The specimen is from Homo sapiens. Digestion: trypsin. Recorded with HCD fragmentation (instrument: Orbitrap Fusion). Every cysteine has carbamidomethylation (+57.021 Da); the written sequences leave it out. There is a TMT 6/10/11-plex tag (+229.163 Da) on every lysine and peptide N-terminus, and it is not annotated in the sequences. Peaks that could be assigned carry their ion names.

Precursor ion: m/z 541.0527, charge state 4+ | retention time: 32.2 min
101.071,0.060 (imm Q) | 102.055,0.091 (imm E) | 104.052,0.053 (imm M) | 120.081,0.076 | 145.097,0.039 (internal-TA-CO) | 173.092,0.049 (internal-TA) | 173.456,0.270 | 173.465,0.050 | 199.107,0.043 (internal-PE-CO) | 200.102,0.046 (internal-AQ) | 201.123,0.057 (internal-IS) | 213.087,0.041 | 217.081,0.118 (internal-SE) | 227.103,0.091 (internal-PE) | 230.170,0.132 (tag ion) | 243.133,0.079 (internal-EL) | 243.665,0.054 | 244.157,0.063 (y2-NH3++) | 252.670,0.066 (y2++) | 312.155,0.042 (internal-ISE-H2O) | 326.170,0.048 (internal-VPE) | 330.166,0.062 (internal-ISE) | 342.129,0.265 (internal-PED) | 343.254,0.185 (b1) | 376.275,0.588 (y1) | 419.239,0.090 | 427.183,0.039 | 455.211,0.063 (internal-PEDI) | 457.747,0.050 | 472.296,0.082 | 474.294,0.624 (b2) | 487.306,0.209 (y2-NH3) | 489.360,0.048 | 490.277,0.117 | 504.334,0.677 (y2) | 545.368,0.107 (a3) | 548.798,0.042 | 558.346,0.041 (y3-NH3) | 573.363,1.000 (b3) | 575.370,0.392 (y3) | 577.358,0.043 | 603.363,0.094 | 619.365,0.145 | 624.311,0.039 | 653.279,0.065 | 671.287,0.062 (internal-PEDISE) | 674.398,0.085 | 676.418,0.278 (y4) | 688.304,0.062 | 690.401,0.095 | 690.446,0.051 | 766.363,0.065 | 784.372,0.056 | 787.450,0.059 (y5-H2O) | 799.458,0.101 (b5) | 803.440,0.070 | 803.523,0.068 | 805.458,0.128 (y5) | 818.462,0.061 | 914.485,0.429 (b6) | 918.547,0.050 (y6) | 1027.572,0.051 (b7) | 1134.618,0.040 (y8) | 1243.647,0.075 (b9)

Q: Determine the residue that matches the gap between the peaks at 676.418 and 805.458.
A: Between the peaks lies a gap of 129.040, matching glutamate (E), for which the residue mass is 129.043.

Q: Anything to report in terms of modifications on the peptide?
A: No reportable modification.

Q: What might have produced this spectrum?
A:
- LMVPEDISELETAQK 0.99

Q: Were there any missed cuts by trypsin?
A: It has none.

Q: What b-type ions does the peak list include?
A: b1, b2, b3, b5, b6, b7 and b9.

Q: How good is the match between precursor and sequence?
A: The theoretical value, m/z 541.0511, yields a relative error of +2.9 ppm.

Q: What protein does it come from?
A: Adenylate kinase 8 (AK8, Q96MA6), residues 204 to 218.